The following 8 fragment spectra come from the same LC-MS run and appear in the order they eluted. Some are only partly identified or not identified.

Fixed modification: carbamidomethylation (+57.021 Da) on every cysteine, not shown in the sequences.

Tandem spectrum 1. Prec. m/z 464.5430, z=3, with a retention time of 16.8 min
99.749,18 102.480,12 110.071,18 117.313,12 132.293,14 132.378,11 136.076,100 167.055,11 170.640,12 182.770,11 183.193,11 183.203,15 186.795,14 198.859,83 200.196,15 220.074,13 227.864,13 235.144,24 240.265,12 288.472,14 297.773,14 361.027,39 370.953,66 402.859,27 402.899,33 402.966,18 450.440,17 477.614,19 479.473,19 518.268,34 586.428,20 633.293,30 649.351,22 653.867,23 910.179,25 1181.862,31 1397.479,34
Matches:
1. YVETEHDGSQAR (0.60)
Marked peaks: y5 518.268 | y6 633.293 | a2 235.144 | Imm-H 110.071 | Imm-Y 136.076

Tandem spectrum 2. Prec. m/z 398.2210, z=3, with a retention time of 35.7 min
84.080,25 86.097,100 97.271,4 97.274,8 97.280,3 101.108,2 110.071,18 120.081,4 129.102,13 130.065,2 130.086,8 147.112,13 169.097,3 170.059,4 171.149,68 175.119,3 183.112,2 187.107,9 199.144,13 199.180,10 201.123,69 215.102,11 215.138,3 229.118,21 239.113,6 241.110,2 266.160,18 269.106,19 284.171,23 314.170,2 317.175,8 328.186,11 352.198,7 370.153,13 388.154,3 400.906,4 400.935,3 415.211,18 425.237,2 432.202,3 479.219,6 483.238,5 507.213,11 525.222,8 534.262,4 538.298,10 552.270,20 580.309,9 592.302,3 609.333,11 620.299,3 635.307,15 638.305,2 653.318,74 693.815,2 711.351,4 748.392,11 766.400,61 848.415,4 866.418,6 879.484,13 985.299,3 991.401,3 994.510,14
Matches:
1. VVDLITHMHK (0.99)
Marked peaks: y1 147.112 | y2 284.171 | y3 415.211 | y4 552.270 | y5 653.318 | y6 766.400 | y7 879.484 | y8 994.510 | b2 199.144 | b3 314.170 | y1-18 129.102 | y1-17 130.086 | y2-18 266.160 | y4-18 534.262 | y5-18 635.307 | y6-18 748.392 | a2 171.149 | int. VD-28 187.107 | int. DL-28 201.123 | int. VD 215.102 | int. IT 215.138 | int. DL 229.118 | int. TH 239.113 | int. HM-28 241.110 | int. HM 269.106 | int. VDL 328.186 | int. ITH 352.198 | int. THM 370.153 | int. ITHM 483.238 | int. THMH 507.213 | Imm-K-17 84.080 | Imm-L/I 86.097 | Imm-K 101.108 | Imm-H 110.071

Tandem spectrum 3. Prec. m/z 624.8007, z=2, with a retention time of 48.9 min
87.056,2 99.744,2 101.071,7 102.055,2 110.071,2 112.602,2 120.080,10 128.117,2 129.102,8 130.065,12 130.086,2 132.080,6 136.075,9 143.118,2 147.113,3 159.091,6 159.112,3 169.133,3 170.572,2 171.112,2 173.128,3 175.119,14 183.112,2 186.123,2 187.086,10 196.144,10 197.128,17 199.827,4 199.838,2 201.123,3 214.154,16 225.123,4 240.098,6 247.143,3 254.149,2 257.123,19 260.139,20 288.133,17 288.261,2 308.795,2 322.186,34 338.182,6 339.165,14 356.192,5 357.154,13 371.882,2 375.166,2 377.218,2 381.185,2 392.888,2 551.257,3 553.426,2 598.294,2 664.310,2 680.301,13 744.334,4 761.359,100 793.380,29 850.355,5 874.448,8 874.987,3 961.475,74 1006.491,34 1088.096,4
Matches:
1. TWSIPCETVR (0.90)
Marked peaks: y1 175.119 | y5 664.310 | y6 761.359 | y6^2+ 381.185 | y7 874.448 | y8 961.475 | b2 288.133 | b3 375.166 | y6-17 744.334 | b3-18 357.154 | a2 260.139 | int. SI-28 173.128 | int. SI-18 183.112 | int. SI 201.123 | Imm-E 102.055 | Imm-W 159.091
Probably mixed in: QINVIENDFR [z=2] - y2 322.186 | b3 356.192 | y4 551.257 | y5 680.301 | y6 793.380 | y8 1006.491

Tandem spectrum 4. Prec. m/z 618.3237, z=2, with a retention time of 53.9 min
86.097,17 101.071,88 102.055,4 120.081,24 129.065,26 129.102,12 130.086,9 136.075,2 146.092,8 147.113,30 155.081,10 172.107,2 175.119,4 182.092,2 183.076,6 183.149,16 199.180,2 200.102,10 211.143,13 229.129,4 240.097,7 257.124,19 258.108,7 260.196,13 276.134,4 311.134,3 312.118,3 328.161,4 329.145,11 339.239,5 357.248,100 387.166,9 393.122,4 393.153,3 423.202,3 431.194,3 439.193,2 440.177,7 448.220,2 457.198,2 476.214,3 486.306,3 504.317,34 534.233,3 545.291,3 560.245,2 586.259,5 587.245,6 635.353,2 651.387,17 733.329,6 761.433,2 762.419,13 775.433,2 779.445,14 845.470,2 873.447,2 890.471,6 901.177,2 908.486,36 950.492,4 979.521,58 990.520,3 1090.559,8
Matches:
1. GAQAEQFFPLK (0.99)
Marked peaks: y1 147.113 | y2 260.196 | y3 357.248 | y4 504.317 | y5 651.387 | y6 779.445 | y7 908.486 | y8 979.521 | b2 129.065 | b3 257.124 | b4 328.161 | b5 457.198 | y1-18 129.102 | y1-17 130.086 | y3-18 339.239 | y4-18 486.306 | y6-17 762.419 | y7-18 890.471 | y9-17 1090.559 | y9-18^2+ 545.291 | b3-17 240.097 | b4-17 311.134 | b5-18 439.193 | b5-17 440.177 | a2 101.071 | a3 229.129 | int. AQ-28 172.107 | int. PL-28 183.149 | int. AQ 200.102 | int. PL 211.143 | int. EQ 258.108 | int. QF 276.134 | int. QAE 329.145 | int. QFF 423.202 | int. AEQF 476.214 | Imm-L/I 86.097 | Imm-E 102.055 | Imm-F 120.081

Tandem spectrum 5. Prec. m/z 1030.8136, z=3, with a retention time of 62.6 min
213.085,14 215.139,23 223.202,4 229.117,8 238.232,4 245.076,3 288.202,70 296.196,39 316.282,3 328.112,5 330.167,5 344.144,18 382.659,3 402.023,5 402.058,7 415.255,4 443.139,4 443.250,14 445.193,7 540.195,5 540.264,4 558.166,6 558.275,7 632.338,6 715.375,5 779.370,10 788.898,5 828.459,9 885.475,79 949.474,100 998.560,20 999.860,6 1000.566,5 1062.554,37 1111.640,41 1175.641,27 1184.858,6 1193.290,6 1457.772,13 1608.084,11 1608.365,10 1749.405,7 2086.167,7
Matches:
1. ITVEDPDPDDDDNKCSVLIGLM[Oxidation]QTDIR (0.90)
Marked peaks: y2 288.202 | y5 632.338 | y6 779.370 | y8 949.474 | y9 1062.554 | y10 1175.641 | b2 215.139 | b4 443.250 | b5 558.275 | y6-64 715.375 | y7-64 828.459 | y8-64 885.475 | y9-64 998.560 | y10-64 1111.640 | y13-64 1457.772 | b3-18 296.196 | b5-18 540.264 | a4 415.255 | int. DP 213.085 | int. VE 229.117 | int. ED 245.076 | int. DPD 328.112 | int. TVE 330.167 | int. VED 344.144 | int. DPDD 443.139 | int. TVED 445.193 | int. PDPDD 540.195 | int. PDDDD 558.166

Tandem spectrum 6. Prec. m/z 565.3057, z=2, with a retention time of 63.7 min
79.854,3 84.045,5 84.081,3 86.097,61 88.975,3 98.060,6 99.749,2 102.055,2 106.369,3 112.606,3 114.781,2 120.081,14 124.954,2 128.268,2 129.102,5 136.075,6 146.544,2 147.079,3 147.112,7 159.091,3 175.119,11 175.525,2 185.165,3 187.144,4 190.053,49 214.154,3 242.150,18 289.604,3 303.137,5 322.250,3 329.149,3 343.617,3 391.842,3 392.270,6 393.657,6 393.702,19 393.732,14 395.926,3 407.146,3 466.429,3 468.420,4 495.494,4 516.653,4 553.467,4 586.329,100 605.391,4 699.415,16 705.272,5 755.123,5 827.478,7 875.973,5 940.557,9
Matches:
1. [Acetyl]-M[Oxidation]LQIPSINR (0.98)
Marked peaks: y1 175.119 | y5 586.329 | y6 699.415 | y7 827.478 | y8 940.557 | b1 190.053 | b2 303.137 | int. LQ-28 214.154 | int. LQ 242.150 | Imm-Q-17 84.045 | Imm-L/I 86.097

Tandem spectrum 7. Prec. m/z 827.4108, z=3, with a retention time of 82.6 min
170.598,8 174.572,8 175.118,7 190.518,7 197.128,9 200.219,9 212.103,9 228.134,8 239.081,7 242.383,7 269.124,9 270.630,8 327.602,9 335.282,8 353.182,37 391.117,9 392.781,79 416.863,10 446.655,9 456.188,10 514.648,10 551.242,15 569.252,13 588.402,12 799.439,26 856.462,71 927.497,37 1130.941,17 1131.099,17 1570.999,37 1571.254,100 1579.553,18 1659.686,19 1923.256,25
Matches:
1. [Gln->pyro-Glu]-QLQTDYLNVGFYQAGPGGVSINR (0.90)
Marked peaks: y1 175.118 | y8 799.439 | y9 856.462 | y10 927.497 | b3 353.182 | b5 569.252 | b5-18 551.242 | a2 197.128 | int. GPG 212.103 | int. GPGG 269.124

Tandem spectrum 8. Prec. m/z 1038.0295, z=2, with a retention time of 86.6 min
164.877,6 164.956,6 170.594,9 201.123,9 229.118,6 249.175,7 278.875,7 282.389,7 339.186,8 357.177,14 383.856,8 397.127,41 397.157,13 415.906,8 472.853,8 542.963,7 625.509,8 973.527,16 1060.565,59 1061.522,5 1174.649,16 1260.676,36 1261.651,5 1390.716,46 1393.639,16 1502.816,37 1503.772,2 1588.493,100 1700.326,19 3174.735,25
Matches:
1. DLQSEIESLSLENSELIR (0.90)
Marked peaks: y8 973.527 | y9 1060.565 | y11 1260.676 | y13 1502.816 | b2 229.118 | b3 357.177 | a2 201.123

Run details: The specimen is from Schistosoma mansoni. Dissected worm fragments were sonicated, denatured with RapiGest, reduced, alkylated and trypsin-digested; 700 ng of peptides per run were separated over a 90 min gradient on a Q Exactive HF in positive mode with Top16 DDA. Conditions of this sample: material: esophageal fragment of adult worm; time: adult, 45 days after mouse infection. The digesting enzyme was trypsin. Acquisition was done on Q Exactive HF.